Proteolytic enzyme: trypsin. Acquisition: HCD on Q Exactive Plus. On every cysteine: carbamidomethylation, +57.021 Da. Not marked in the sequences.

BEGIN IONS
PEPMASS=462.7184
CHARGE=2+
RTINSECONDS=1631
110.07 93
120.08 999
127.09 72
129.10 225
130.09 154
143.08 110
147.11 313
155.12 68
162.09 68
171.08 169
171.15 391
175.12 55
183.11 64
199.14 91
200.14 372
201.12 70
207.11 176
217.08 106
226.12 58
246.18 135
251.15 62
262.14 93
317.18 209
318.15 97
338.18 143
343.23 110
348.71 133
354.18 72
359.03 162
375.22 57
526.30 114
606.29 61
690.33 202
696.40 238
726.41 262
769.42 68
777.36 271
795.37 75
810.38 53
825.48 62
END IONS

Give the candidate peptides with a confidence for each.
FSGEELDK
Chance of being right: 99%

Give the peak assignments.
120.08 = imm F; 147.11 = y1; 777.36 = y7; 129.10 = y1-H2O; 690.33 = y6; 207.11 = a2; 130.09 = y1-NH3; 262.14 = y2; 375.22 = y3

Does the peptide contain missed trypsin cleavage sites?
There are none.

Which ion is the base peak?
m/z 120.08 is labelled imm F, which refers to the immonium ion of phenylalanine.

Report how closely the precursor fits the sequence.
The calculated m/z equals 462.7191; accordingly, the error equals -1.5 ppm.

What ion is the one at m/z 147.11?
m/z 147.11 represents y1, namely the last residue (K), charge 1+.